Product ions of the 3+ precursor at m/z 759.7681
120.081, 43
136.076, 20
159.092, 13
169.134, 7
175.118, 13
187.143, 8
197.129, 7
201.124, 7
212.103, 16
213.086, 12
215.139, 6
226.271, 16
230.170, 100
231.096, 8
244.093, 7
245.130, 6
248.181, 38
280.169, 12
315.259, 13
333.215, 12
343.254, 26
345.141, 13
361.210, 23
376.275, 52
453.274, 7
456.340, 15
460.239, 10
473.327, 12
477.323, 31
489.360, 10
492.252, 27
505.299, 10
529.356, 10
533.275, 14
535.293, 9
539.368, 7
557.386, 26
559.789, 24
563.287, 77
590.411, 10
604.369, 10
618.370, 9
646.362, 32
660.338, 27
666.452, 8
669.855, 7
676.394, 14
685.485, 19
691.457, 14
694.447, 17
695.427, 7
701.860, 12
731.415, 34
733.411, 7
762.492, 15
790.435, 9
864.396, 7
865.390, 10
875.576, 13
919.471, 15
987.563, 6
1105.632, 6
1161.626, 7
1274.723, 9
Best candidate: (+229.16)-ISVM(+15.99)GGEQAANVLATITK(+229.16), probability 0.99
Mods: a TMT 6/10/11-plex tag on the N-terminus, oxidation on M4 and a TMT 6/10/11-plex tag on K18
Molecular formula: C93[13C]8H175N23[15N]2O31S
Precursor mass error: +0.4 ppm
Matched intensity: 31%
Bonds covered: 12 of 17
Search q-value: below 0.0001
Source protein: Methylcrotonoyl-CoA carboxylase beta chain, mitochondrial (MCCC2, Q9HCC0)
Order not fixed by the main ion series: S2-V3, Q8-V12
Labelled peaks:
230.170 tag ion
376.275 y1
477.323 y2
343.254 b1
762.492 y5
919.471 b7
691.457 y4
676.394 b4
315.259 a1
875.576 y6
529.356 b3
590.411 y3
790.435 b6
733.411 b5
244.093 int(GGE)

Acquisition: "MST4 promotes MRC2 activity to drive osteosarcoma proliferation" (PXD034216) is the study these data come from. The sample was obtained from Homo sapiens. Conditions of this sample: strain: SaOS-2; material: osteosarcoma cells; tmt mix: MST4 overexpression and empty vector control, three replicates each. Cleavage enzyme: trypsin. Measured on Orbitrap Fusion (HCD).